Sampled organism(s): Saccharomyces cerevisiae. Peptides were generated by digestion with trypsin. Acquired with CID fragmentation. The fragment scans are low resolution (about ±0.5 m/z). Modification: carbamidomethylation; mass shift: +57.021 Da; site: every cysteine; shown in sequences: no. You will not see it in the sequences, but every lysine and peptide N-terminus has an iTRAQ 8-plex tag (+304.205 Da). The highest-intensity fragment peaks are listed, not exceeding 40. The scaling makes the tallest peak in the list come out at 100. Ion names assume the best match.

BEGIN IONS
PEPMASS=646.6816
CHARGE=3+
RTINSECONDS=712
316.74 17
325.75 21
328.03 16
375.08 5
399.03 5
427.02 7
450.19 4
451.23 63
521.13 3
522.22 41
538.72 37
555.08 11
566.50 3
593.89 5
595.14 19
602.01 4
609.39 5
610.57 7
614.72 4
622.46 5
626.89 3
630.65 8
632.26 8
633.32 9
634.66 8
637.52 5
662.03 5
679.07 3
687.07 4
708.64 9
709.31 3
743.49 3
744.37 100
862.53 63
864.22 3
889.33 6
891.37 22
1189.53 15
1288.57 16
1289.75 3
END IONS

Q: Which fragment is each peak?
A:
325.75 → y3 2+
451.23 → y1
522.22 → y2
538.72 → y7 2+
595.14 → b8 2+
632.26 → y3-H2O
633.32 → y3-NH3
708.64 → b10 2+
744.37 → b11 2+
862.53 → b5
1189.53 → b8
1288.57 → b9
1289.75 → b9 iso1

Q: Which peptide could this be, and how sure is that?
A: LDEAEPDDVQAK
Estimated confidence: 99%

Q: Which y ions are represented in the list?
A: y1, y2, y3 and y7.

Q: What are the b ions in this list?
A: b5, b8, b9, b10 and b11.

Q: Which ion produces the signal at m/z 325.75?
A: What appears at m/z 325.75 is y3 2+, namely the last 3 residues (QAK), charge 2+.

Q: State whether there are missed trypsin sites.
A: No missed sites.